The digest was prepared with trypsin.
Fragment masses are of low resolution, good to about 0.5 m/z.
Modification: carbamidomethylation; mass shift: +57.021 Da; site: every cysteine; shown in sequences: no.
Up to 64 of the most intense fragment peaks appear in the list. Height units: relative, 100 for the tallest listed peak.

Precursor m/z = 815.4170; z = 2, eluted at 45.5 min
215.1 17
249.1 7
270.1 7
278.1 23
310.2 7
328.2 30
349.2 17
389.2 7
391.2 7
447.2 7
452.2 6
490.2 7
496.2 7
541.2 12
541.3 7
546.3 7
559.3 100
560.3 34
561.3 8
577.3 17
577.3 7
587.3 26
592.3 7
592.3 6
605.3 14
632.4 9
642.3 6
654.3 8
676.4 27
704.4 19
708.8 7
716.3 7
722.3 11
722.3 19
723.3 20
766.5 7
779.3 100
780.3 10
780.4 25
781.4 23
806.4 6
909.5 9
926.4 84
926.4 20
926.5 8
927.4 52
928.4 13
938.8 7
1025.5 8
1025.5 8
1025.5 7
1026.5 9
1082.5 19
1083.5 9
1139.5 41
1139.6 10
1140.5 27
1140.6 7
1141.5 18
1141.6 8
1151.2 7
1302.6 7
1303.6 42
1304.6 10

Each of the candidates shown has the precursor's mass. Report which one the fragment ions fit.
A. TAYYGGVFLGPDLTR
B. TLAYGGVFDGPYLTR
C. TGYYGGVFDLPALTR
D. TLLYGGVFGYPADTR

D: TLLYGGVFGYPADTR. Matching b and y ions: 1 for A, 3 for B, 1 for C and 15 for D.

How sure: 0.99
Labelled peaks: 391.2 = y3, 559.3 = y5, 722.3 = y6, 779.3 = y7, 926.4 = y8, 1025.5 = y9, 1082.5 = y10, 1139.5 = y11, 1302.6 = y12, 215.1 = b2, 328.2 = b3, 605.3 = b6, 704.4 = b7, 541.2 = y5-H2O, 909.5 = y8-NH3, 310.2 = b3-H2O, 587.3 = b6-H2O, 577.3 = a6, 676.4 = a7, 806.4 = prec-H2O++, 560.3 = y5 13C, 780.3 = y7 13C, 1083.5 = y10 13C